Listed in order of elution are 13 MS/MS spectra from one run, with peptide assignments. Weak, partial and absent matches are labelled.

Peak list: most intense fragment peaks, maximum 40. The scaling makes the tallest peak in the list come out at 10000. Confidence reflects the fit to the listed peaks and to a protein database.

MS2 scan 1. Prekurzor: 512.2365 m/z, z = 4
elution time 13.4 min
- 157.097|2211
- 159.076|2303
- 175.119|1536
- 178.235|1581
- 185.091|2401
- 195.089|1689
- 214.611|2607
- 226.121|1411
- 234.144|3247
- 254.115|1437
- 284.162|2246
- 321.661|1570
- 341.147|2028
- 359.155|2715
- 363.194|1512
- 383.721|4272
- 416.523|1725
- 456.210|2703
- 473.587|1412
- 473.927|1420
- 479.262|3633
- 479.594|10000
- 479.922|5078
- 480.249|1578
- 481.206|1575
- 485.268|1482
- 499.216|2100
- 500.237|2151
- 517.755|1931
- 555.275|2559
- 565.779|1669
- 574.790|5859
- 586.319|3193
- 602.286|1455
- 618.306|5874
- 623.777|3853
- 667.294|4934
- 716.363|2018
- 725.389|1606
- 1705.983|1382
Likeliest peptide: GTPSSSPVSPQES[+79.9663]PKHESK
Confidence: 0.99
Share of listed intensity explained: 45% | Bonds covered: 8 of 18 | Source protein: Sorbin and SH3 domain-containing protein 1 (Sorbs1, Q62417)
Identified fragments:
- 157.097|2211 = ?
- 159.076|2303 = b2
- 175.119|1536 = ?
- 178.235|1581 = ?
- 185.091|2401 = ?
- 195.089|1689 = ?
- 214.611|2607 = ?
- 226.121|1411 = ?
- 234.144|3247 = y2
- 254.115|1437 = ?
- 284.162|2246 = SPV internal
- 321.661|1570 = ?
- 341.147|2028 = y8^3+
- 359.155|2715 = PSSS internal
- 363.194|1512 = y3
- 383.721|4272 = ?
- 416.523|1725 = ?
- 456.210|2703 = PSSSP internal
- 473.587|1412 = ?
- 473.927|1420 = ?
- 479.262|3633 = ?
- 479.594|10000 = ?
- 479.922|5078 = ?
- 480.249|1578 = ?
- 481.206|1575 = ?
- 485.268|1482 = ?
- 499.216|2100 = b6-H2O
- 500.237|2151 = y4
- 517.755|1931 = ?
- 555.275|2559 = PSSSPV internal
- 565.779|1669 = ?
- 574.790|5859 = y10-H3PO4^2+
- 586.319|3193 = ?
- 602.286|1455 = ?
- 618.306|5874 = y11-H3PO4^2+
- 623.777|3853 = y10^2+
- 667.294|4934 = y11^2+
- 716.363|2018 = y13-H3PO4^2+
- 725.389|1606 = y6
- 1705.983|1382 = ?

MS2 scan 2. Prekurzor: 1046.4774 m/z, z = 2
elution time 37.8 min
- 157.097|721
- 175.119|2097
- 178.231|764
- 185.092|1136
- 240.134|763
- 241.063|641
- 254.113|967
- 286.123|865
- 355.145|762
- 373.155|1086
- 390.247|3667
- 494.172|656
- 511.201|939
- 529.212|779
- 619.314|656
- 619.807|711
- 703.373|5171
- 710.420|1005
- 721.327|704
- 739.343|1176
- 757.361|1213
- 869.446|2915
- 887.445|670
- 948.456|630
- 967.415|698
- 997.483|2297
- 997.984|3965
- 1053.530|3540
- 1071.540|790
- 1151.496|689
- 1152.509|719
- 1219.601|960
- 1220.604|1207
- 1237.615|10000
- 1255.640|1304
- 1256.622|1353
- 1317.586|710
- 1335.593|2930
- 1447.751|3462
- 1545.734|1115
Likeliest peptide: MGPSSSPIPSPSPS[+79.9663]PTDSKR
Confidence: 0.85
Share of listed intensity explained: 77% | Bonds covered: 8 of 19 | Source protein: Protein kinase C gamma type (Prkcg, P63318)
Identified fragments:
- 157.097|721 = PS-CO internal
- 175.119|2097 = y1
- 178.231|764 = ?
- 185.092|1136 = PS internal
- 240.134|763 = ?
- 241.063|641 = ?
- 254.113|967 = ?
- 286.123|865 = b3
- 355.145|762 = b4-H2O
- 373.155|1086 = b4
- 390.247|3667 = y3
- 494.172|656 = ?
- 511.201|939 = ?
- 529.212|779 = b6-H2O
- 619.314|656 = y12-H3PO4^2+
- 619.807|711 = ?
- 703.373|5171 = y6
- 710.420|1005 = ?
- 721.327|704 = ?
- 739.343|1176 = b8-H2O
- 757.361|1213 = b8
- 869.446|2915 = y8-H3PO4
- 887.445|670 = ?
- 948.456|630 = ?
- 967.415|698 = y8
- 997.483|2297 = p-H3PO4^2+
- 997.984|3965 = p-H3PO4^2+ iso1
- 1053.530|3540 = y10-H3PO4
- 1071.540|790 = ?
- 1151.496|689 = ?
- 1152.509|719 = ?
- 1219.601|960 = ?
- 1220.604|1207 = ?
- 1237.615|10000 = y12-H3PO4
- 1255.640|1304 = ?
- 1256.622|1353 = ?
- 1317.586|710 = y12-H2O
- 1335.593|2930 = y12
- 1447.751|3462 = y14-H3PO4
- 1545.734|1115 = y14

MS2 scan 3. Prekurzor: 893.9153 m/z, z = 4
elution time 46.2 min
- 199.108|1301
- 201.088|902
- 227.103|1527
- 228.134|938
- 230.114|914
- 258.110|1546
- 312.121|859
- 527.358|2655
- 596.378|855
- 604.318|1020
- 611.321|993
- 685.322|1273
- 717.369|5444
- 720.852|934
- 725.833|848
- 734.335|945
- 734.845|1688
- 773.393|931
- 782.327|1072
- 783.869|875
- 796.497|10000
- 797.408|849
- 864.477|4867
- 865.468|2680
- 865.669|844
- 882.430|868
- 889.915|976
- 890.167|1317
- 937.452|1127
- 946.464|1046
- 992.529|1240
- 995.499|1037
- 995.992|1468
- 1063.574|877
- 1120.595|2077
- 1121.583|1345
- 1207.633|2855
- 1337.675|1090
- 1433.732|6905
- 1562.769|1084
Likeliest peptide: QDSNRS[+79.9663]EKETTQVVQEAEPESGAQPRPGYFK
Confidence: 0.30
Lower-ranked matches: QDS[+79.9663]NRSEKETTQVVQEAEPESGAQPRPGYFK 0.25; QDSNRSEKETT[+79.9663]QVVQEAEPESGAQPRPGYFK 0.20; QDSNRSEKET[+79.9663]TQVVQEAEPESGAQPRPGYFK 0.15
Source protein: Protein PRRC2C (Prrc2c, Q3TLH4)
Identified fragments, taking the likeliest candidate:
- 199.108|1301 = EP-CO internal
- 201.088|902 = EA internal
- 227.103|1527 = EP internal
- 228.134|938 = QV internal
- 230.114|914 = TQ internal
- 258.110|1546 = QE internal
- 312.121|859 = ?
- 527.358|2655 = ?
- 596.378|855 = ?
- 604.318|1020 = y11^2+
- 611.321|993 = y5
- 685.322|1273 = ?
- 717.369|5444 = y13^2+
- 720.852|934 = ?
- 725.833|848 = ?
- 734.335|945 = ?
- 734.845|1688 = ?
- 773.393|931 = y21^3+
- 782.327|1072 = ?
- 783.869|875 = ?
- 796.497|10000 = ?
- 797.408|849 = ?
- 864.477|4867 = y7
- 865.468|2680 = ?
- 865.669|844 = ?
- 882.430|868 = ?
- 889.915|976 = ?
- 890.167|1317 = ?
- 937.452|1127 = y17-NH3^2+
- 946.464|1046 = ?
- 992.529|1240 = y8
- 995.499|1037 = y18^2+
- 995.992|1468 = y18^2+ iso1
- 1063.574|877 = y9
- 1120.595|2077 = y10
- 1121.583|1345 = ?
- 1207.633|2855 = y11
- 1337.675|1090 = ?
- 1433.732|6905 = y13
- 1562.769|1084 = y14

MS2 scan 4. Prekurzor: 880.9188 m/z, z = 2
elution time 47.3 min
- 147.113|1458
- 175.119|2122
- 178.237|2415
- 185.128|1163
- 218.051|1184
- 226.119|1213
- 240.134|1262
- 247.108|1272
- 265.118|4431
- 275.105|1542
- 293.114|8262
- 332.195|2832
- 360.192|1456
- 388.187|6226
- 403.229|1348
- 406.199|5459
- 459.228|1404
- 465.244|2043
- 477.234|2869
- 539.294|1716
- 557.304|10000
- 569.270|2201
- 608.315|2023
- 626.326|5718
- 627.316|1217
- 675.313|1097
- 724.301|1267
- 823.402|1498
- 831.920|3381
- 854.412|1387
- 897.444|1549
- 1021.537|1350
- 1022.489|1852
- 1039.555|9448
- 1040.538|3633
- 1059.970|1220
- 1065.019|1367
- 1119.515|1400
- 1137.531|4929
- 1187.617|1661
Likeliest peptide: EYLAFPTSKS[+79.9663]PGAGQK
Confidence: 0.99
Share of listed intensity explained: 67% | Bonds covered: 9 of 15 | Source protein: Sphingomyelin phosphodiesterase 3 (Smpd3, Q9JJY3)
Identified fragments:
- 147.113|1458 = y1
- 175.119|2122 = ?
- 178.237|2415 = ?
- 185.128|1163 = LA internal
- 218.051|1184 = ?
- 226.119|1213 = PGA internal
- 240.134|1262 = ?
- 247.108|1272 = ?
- 265.118|4431 = a2
- 275.105|1542 = b2-H2O
- 293.114|8262 = b2
- 332.195|2832 = y3
- 360.192|1456 = ?
- 388.187|6226 = b3-H2O
- 403.229|1348 = y4
- 406.199|5459 = b3
- 459.228|1404 = b4-H2O
- 465.244|2043 = ?
- 477.234|2869 = b4
- 539.294|1716 = ?
- 557.304|10000 = y6
- 569.270|2201 = y11^2+
- 608.315|2023 = ?
- 626.326|5718 = y7-H3PO4
- 627.316|1217 = ?
- 675.313|1097 = ?
- 724.301|1267 = y7
- 823.402|1498 = ?
- 831.920|3381 = ?
- 854.412|1387 = ?
- 897.444|1549 = ?
- 1021.537|1350 = ?
- 1022.489|1852 = ?
- 1039.555|9448 = y11-H3PO4
- 1040.538|3633 = ?
- 1059.970|1220 = ?
- 1065.019|1367 = ?
- 1119.515|1400 = y11-H2O
- 1137.531|4929 = y11
- 1187.617|1661 = ?

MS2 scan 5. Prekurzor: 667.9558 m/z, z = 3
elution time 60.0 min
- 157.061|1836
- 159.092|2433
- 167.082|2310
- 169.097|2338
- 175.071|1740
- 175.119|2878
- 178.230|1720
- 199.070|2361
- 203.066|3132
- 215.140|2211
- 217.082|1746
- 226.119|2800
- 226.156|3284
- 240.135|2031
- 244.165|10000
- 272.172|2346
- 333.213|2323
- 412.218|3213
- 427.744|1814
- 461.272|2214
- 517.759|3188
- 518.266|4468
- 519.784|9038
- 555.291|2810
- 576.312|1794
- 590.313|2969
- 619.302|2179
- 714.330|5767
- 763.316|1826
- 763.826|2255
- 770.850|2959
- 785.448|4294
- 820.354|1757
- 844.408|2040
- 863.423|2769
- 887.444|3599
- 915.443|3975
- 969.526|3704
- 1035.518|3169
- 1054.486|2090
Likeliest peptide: ESFLYRSDSDYDLS[+79.9663]PK
Confidence: 0.55
Identified fragments:
- 157.061|1836 = ?
- 159.092|2433 = ?
- 167.082|2310 = ?
- 169.097|2338 = ?
- 175.071|1740 = ?
- 175.119|2878 = ?
- 178.230|1720 = ?
- 199.070|2361 = b2-H2O
- 203.066|3132 = ?
- 215.140|2211 = ?
- 217.082|1746 = b2
- 226.119|2800 = ?
- 226.156|3284 = y2-H2O
- 240.135|2031 = ?
- 244.165|10000 = y2
- 272.172|2346 = ?
- 333.213|2323 = ?
- 412.218|3213 = ?
- 427.744|1814 = ?
- 461.272|2214 = ?
- 517.759|3188 = ?
- 518.266|4468 = ?
- 519.784|9038 = ?
- 555.291|2810 = ?
- 576.312|1794 = ?
- 590.313|2969 = ?
- 619.302|2179 = ?
- 714.330|5767 = y12-H3PO4^2+
- 763.316|1826 = y12^2+
- 763.826|2255 = ?
- 770.850|2959 = ?
- 785.448|4294 = ?
- 820.354|1757 = ?
- 844.408|2040 = y14-H3PO4^2+
- 863.423|2769 = ?
- 887.444|3599 = ?
- 915.443|3975 = ?
- 969.526|3704 = ?
- 1035.518|3169 = ?
- 1054.486|2090 = ?

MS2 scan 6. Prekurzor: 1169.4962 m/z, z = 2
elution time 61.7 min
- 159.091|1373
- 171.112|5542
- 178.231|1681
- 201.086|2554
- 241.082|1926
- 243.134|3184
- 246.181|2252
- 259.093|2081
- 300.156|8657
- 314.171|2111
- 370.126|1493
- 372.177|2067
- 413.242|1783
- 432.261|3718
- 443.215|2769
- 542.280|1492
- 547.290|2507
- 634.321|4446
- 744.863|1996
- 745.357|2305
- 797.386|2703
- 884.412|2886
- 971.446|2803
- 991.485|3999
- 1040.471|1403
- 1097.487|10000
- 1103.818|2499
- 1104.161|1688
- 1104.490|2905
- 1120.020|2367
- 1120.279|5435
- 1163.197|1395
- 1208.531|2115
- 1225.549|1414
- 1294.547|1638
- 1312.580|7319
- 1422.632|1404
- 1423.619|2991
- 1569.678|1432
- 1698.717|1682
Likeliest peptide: VAELEEEQSQGS[+79.9663]SSYSDWVK
Confidence: 0.95
Share of listed intensity explained: 69% | Bonds covered: 11 of 19 | Source protein: Microtubule-associated protein 1A (Map1a, Q9QYR6)
Identified fragments:
- 159.091|1373 = W immonium
- 171.112|5542 = b2
- 178.231|1681 = ?
- 201.086|2554 = AE internal
- 241.082|1926 = EE-H2O internal
- 243.134|3184 = EL internal
- 246.181|2252 = y2
- 259.093|2081 = EE internal
- 300.156|8657 = b3
- 314.171|2111 = AEL internal
- 370.126|1493 = ?
- 372.177|2067 = ELE internal
- 413.242|1783 = b4
- 432.261|3718 = y3
- 443.215|2769 = AELE internal
- 542.280|1492 = b5
- 547.290|2507 = y4
- 634.321|4446 = y5
- 744.863|1996 = ?
- 745.357|2305 = ?
- 797.386|2703 = y6
- 884.412|2886 = y7
- 971.446|2803 = y8
- 991.485|3999 = ?
- 1040.471|1403 = y9-H3PO4
- 1097.487|10000 = y10-H3PO4
- 1103.818|2499 = ?
- 1104.161|1688 = ?
- 1104.490|2905 = ?
- 1120.020|2367 = ?
- 1120.279|5435 = ?
- 1163.197|1395 = ?
- 1208.531|2115 = ?
- 1225.549|1414 = y11-H3PO4
- 1294.547|1638 = ?
- 1312.580|7319 = y12-H3PO4
- 1422.632|1404 = ?
- 1423.619|2991 = ?
- 1569.678|1432 = y14-H3PO4
- 1698.717|1682 = y15-H3PO4

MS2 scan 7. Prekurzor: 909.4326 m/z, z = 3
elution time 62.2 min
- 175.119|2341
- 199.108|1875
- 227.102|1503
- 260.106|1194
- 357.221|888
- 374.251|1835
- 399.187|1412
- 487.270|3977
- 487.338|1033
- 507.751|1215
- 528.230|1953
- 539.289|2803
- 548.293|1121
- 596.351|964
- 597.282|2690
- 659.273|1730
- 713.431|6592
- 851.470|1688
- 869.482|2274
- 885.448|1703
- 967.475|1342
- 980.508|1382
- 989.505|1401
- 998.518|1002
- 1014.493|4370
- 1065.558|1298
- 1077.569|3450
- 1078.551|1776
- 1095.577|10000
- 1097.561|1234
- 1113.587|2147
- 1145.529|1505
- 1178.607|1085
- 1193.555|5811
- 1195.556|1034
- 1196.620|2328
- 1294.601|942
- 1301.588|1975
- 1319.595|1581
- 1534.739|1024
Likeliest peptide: KMQVPTAEEMSSLTPESS[+79.9663]PELAKR
Confidence: 0.90
Lower-ranked matches: KMQVPTAEEMSSLTPES[+79.9663]SPELAKR 0.05
Share of listed intensity explained: 74% | Bonds covered: 11 of 23 | Source protein: Serine/threonine-protein kinase BRSK1 (Brsk1, Q5RJI5)
Identified fragments, taking the likeliest candidate:
- 175.119|2341 = y1
- 199.108|1875 = PT internal
- 227.102|1503 = PE internal
- 260.106|1194 = MQ internal
- 357.221|888 = y6^2+
- 374.251|1835 = y3
- 399.187|1412 = PTAE internal
- 487.270|3977 = b4
- 487.338|1033 = y4
- 507.751|1215 = b9^2+
- 528.230|1953 = PTAEE internal
- 539.289|2803 = ?
- 548.293|1121 = y10-H3PO4^2+
- 596.351|964 = ?
- 597.282|2690 = y10^2+
- 659.273|1730 = PTAEEM internal
- 713.431|6592 = y6
- 851.470|1688 = ?
- 869.482|2274 = y8-H3PO4
- 885.448|1703 = b8
- 967.475|1342 = ?
- 980.508|1382 = ?
- 989.505|1401 = ?
- 998.518|1002 = y9-H3PO4
- 1014.493|4370 = b9
- 1065.558|1298 = ?
- 1077.569|3450 = ?
- 1078.551|1776 = ?
- 1095.577|10000 = y10-H3PO4
- 1097.561|1234 = ?
- 1113.587|2147 = ?
- 1145.529|1505 = b10
- 1178.607|1085 = ?
- 1193.555|5811 = y10
- 1195.556|1034 = ?
- 1196.620|2328 = y11-H3PO4
- 1294.601|942 = y11
- 1301.588|1975 = b12-H2O
- 1319.595|1581 = b12
- 1534.739|1024 = ?

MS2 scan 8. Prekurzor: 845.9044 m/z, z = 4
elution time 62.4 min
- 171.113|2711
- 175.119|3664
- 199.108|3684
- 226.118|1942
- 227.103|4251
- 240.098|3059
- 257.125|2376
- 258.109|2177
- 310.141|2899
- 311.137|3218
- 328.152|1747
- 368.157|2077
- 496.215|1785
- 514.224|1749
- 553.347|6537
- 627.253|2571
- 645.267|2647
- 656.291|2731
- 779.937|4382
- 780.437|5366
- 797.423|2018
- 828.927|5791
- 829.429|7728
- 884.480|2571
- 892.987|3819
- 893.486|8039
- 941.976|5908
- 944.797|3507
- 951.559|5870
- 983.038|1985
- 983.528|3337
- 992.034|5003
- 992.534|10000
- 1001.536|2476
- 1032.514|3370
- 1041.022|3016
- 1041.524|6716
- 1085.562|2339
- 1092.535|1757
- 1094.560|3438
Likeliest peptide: EQAGQMPETAAGEPTPEPPRTSS[+79.9663]PTSLPPLAR
Confidence: 0.55
Lower-ranked matches: EQAGQMPETAAGEPTPEPPRTS[+79.9663]SPTSLPPLAR 0.20; EQAGQMPETAAGEPTPEPPRT[+79.9663]SSPTSLPPLAR 0.15
Source protein: Eukaryotic translation initiation factor 4 gamma 3 (Eif4g3, Q80XI3)
Identified fragments, taking the likeliest candidate:
- 171.113|2711 = PT-CO internal
- 175.119|3664 = y1
- 199.108|3684 = PT internal
- 226.118|1942 = ?
- 227.103|4251 = PE internal
- 240.098|3059 = b2-H2O
- 257.125|2376 = QAG internal
- 258.109|2177 = b2
- 310.141|2899 = PET-H2O internal
- 311.137|3218 = b3-H2O
- 328.152|1747 = PET internal
- 368.157|2077 = b4-H2O
- 496.215|1785 = b5-H2O
- 514.224|1749 = b5
- 553.347|6537 = y5
- 627.253|2571 = b6-H2O
- 645.267|2647 = b6
- 656.291|2731 = ?
- 779.937|4382 = y15-H3PO4^2+
- 780.437|5366 = y15-H3PO4^2+ iso1
- 797.423|2018 = ?
- 828.927|5791 = y15^2+
- 829.429|7728 = y15^2+ iso1
- 884.480|2571 = ?
- 892.987|3819 = y17-H3PO4^2+
- 893.486|8039 = y17-H3PO4^2+ iso1
- 941.976|5908 = y17^2+
- 944.797|3507 = ?
- 951.559|5870 = y9
- 983.038|1985 = ?
- 983.528|3337 = ?
- 992.034|5003 = y19-H3PO4^2+
- 992.534|10000 = y19-H3PO4^2+ iso1
- 1001.536|2476 = ?
- 1032.514|3370 = y19-NH3^2+
- 1041.022|3016 = y19^2+
- 1041.524|6716 = y19^2+ iso1
- 1085.562|2339 = ?
- 1092.535|1757 = ?
- 1094.560|3438 = ?

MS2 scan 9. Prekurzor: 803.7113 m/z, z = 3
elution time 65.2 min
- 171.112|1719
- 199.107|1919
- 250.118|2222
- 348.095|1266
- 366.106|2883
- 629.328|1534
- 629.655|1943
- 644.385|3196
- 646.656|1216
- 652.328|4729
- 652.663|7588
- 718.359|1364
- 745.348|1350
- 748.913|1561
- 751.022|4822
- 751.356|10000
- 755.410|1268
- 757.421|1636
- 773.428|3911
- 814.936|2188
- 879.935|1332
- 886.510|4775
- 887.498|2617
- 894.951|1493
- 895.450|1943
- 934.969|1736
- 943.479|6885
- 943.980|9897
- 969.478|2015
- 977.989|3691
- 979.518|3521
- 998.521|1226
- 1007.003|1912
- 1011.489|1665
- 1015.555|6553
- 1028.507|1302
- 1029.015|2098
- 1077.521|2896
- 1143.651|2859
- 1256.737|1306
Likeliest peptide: SAPTS[+79.9663]PC[+57.0215]DQELKELENNIRK
Confidence: 0.98
Share of listed intensity explained: 65% | Bonds covered: 11 of 19 | Source protein: Protein kinase C epsilon type (Prkce, P16054)
Identified fragments:
- 171.112|1719 = ?
- 199.107|1919 = ?
- 250.118|2222 = ?
- 348.095|1266 = PTS[+79.9663]-H2O internal
- 366.106|2883 = PTS[+79.9663] internal
- 629.328|1534 = ?
- 629.655|1943 = ?
- 644.385|3196 = y5
- 646.656|1216 = ?
- 652.328|4729 = ?
- 652.663|7588 = ?
- 718.359|1364 = ?
- 745.348|1350 = ?
- 748.913|1561 = y12-NH3^2+
- 751.022|4822 = y18^3+
- 751.356|10000 = y18^3+ iso1
- 755.410|1268 = y6-H2O
- 757.421|1636 = y12^2+
- 773.428|3911 = y6
- 814.936|2188 = y13^2+
- 879.935|1332 = ?
- 886.510|4775 = y7
- 887.498|2617 = ?
- 894.951|1493 = y14^2+
- 895.450|1943 = y14^2+ iso1
- 934.969|1736 = y15-NH3^2+
- 943.479|6885 = y15^2+
- 943.980|9897 = y15^2+ iso1
- 969.478|2015 = ?
- 977.989|3691 = y16-H3PO4^2+
- 979.518|3521 = ?
- 998.521|1226 = y8-NH3
- 1007.003|1912 = ?
- 1011.489|1665 = ?
- 1015.555|6553 = y8
- 1028.507|1302 = y17-H3PO4^2+
- 1029.015|2098 = y17-H3PO4^2+ iso1
- 1077.521|2896 = ?
- 1143.651|2859 = y9
- 1256.737|1306 = y10

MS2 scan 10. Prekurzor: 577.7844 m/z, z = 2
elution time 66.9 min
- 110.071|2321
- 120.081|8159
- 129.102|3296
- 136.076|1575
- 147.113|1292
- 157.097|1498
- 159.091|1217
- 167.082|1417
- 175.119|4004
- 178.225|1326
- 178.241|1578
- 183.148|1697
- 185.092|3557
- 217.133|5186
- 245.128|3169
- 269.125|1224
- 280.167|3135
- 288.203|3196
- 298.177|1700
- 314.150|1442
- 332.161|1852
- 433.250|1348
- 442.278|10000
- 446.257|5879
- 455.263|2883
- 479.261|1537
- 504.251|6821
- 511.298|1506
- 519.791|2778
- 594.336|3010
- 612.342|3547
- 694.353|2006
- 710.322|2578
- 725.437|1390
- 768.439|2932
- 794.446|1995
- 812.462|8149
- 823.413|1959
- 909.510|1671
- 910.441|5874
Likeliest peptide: FPSLTS[+79.9663]PGLR
Confidence: 0.99
Share of listed intensity explained: 70% | Bonds covered: 7 of 9 | Source protein: NHS-like protein 2 (Nhsl2, B1AXH1)
Identified fragments:
- 110.071|2321 = ?
- 120.081|8159 = F immonium
- 129.102|3296 = ?
- 136.076|1575 = ?
- 147.113|1292 = ?
- 157.097|1498 = PS-CO internal
- 159.091|1217 = ?
- 167.082|1417 = PS-H2O internal
- 175.119|4004 = y1
- 178.225|1326 = ?
- 178.241|1578 = ?
- 183.148|1697 = ?
- 185.092|3557 = PS internal
- 217.133|5186 = a2
- 245.128|3169 = b2
- 269.125|1224 = ?
- 280.167|3135 = PSL-H2O internal
- 288.203|3196 = y2
- 298.177|1700 = PSL internal
- 314.150|1442 = b3-H2O
- 332.161|1852 = b3
- 433.250|1348 = ?
- 442.278|10000 = y4
- 446.257|5879 = ?
- 455.263|2883 = y9-H3PO4^2+
- 479.261|1537 = ?
- 504.251|6821 = y9^2+
- 511.298|1506 = y5-H3PO4
- 519.791|2778 = ?
- 594.336|3010 = ?
- 612.342|3547 = y6-H3PO4
- 694.353|2006 = ?
- 710.322|2578 = y6
- 725.437|1390 = y7-H3PO4
- 768.439|2932 = ?
- 794.446|1995 = ?
- 812.462|8149 = y8-H3PO4
- 823.413|1959 = y7
- 909.510|1671 = y9-H3PO4
- 910.441|5874 = y8

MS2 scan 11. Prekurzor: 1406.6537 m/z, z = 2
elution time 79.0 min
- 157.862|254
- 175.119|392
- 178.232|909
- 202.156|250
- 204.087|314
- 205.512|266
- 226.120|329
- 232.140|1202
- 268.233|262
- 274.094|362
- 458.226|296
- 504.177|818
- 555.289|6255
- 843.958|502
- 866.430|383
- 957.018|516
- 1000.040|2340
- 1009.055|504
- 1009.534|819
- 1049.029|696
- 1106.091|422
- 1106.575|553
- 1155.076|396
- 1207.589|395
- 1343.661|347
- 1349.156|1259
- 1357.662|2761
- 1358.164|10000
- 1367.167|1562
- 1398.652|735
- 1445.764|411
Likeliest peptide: [+42.0106]-MENSPDSPQPLELGVAAGRVS[+79.9663]PPEGR
Confidence: 0.55
Identified fragments:
- 157.862|254 = ?
- 175.119|392 = y1
- 178.232|909 = ?
- 202.156|250 = ?
- 204.087|314 = ?
- 205.512|266 = ?
- 226.120|329 = PQ internal
- 232.140|1202 = y2
- 268.233|262 = ?
- 274.094|362 = ?
- 458.226|296 = ?
- 504.177|818 = b4
- 555.289|6255 = y5
- 843.958|502 = ?
- 866.430|383 = ?
- 957.018|516 = ?
- 1000.040|2340 = y20-H3PO4^2+
- 1009.055|504 = ?
- 1009.534|819 = ?
- 1049.029|696 = y20^2+
- 1106.091|422 = y22-H3PO4^2+
- 1106.575|553 = ?
- 1155.076|396 = y22^2+
- 1207.589|395 = ?
- 1343.661|347 = ?
- 1349.156|1259 = ?
- 1357.662|2761 = p-H3PO4^2+
- 1358.164|10000 = ?
- 1367.167|1562 = ?
- 1398.652|735 = ?
- 1445.764|411 = ?

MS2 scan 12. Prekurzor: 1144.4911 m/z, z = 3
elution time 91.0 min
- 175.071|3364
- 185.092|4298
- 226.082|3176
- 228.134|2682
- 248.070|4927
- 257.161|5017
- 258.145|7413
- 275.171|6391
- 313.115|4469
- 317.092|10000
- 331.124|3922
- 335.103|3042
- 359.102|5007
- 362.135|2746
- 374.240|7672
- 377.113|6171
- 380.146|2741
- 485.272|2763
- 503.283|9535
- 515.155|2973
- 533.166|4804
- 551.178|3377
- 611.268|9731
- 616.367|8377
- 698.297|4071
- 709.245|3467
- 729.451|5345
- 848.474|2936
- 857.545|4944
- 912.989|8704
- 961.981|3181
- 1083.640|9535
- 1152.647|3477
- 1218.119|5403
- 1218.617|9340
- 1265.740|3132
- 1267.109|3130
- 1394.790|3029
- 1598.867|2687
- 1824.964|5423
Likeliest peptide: SSC[+57.0215]SEYSPSIES[+79.9663]DPEGFEIS[+79.9663]PEKIIEVQK
Confidence: 0.90
Lower-ranked matches: SSC[+57.0215]SEYSPS[+79.9663]IESDPEGFEIS[+79.9663]PEKIIEVQK 0.05
Share of listed intensity explained: 76% | Bonds covered: 11 of 28 | Source protein: Protein piccolo (Pclo, Q9QYX7)
Identified fragments, taking the likeliest candidate:
- 175.071|3364 = b2
- 185.092|4298 = SP internal
- 226.082|3176 = ?
- 228.134|2682 = VQ internal
- 248.070|4927 = SC[+57.0215] internal
- 257.161|5017 = y2-H2O
- 258.145|7413 = y2-NH3
- 275.171|6391 = y2
- 313.115|4469 = ?
- 317.092|10000 = b3-H2O
- 331.124|3922 = ?
- 335.103|3042 = b3
- 359.102|5007 = C[+57.0215]SE-H2O internal
- 362.135|2746 = SEY-H2O internal
- 374.240|7672 = y3
- 377.113|6171 = C[+57.0215]SE internal
- 380.146|2741 = SEY internal
- 485.272|2763 = y4-H2O
- 503.283|9535 = y4
- 515.155|2973 = ?
- 533.166|4804 = b5-H2O
- 551.178|3377 = b5
- 611.268|9731 = ?
- 616.367|8377 = y5
- 698.297|4071 = ?
- 709.245|3467 = PSIES[+79.9663]D internal
- 729.451|5345 = y6
- 848.474|2936 = ?
- 857.545|4944 = y7
- 912.989|8704 = y16-H3PO4^2+
- 961.981|3181 = y16^2+
- 1083.640|9535 = y9
- 1152.647|3477 = ?
- 1218.119|5403 = ?
- 1218.617|9340 = ?
- 1265.740|3132 = y11-H3PO4
- 1267.109|3130 = y22-H3PO4^2+
- 1394.790|3029 = y12-H3PO4
- 1598.867|2687 = y14-H3PO4
- 1824.964|5423 = y16-H3PO4

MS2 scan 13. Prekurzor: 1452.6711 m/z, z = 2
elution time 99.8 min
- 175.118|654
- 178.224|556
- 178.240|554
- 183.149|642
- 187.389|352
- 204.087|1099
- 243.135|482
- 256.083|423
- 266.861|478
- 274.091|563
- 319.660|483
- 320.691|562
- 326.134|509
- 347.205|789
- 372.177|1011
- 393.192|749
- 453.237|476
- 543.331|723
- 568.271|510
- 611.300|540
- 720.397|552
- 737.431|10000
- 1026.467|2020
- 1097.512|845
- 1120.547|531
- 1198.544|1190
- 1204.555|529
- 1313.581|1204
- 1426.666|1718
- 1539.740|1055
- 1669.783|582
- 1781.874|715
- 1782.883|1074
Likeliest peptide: EIEVDSS[+79.9663]PSVLEILDTAGTEQFASMR
Confidence: 0.55
Lower-ranked matches: EIEVDSSPS[+79.9663]VLEILDTAGTEQFASMR 0.20; EIEVDS[+79.9663]SPSVLEILDTAGTEQFASMR 0.15
Identified fragments, taking the likeliest candidate:
- 175.118|654 = y1
- 178.224|556 = ?
- 178.240|554 = ?
- 183.149|642 = ?
- 187.389|352 = ?
- 204.087|1099 = ?
- 243.135|482 = b2
- 256.083|423 = ?
- 266.861|478 = ?
- 274.091|563 = ?
- 319.660|483 = ?
- 320.691|562 = ?
- 326.134|509 = ?
- 347.205|789 = ?
- 372.177|1011 = b3
- 393.192|749 = y3
- 453.237|476 = b4-H2O
- 543.331|723 = ?
- 568.271|510 = ?
- 611.300|540 = y5
- 720.397|552 = ?
- 737.431|10000 = ?
- 1026.467|2020 = y9
- 1097.512|845 = y10
- 1120.547|531 = ?
- 1198.544|1190 = y11
- 1204.555|529 = ?
- 1313.581|1204 = y12
- 1426.666|1718 = y13
- 1539.740|1055 = y14
- 1669.783|582 = ?
- 1781.874|715 = y16
- 1782.883|1074 = y16 iso1

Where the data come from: Sample organism: Mus musculus. Recorded for this sample: strain: C57; material: sensorimotor cortex homogenate; treatment: alpha-synuclein preformed fibrils; time: 3 months post-injection; extract: phosphopeptide enrichment (PolyMAC). Cleavage enzyme: trypsin. For these measurements the instrument was Orbitrap Fusion Lumos and fragmentation was done by HCD.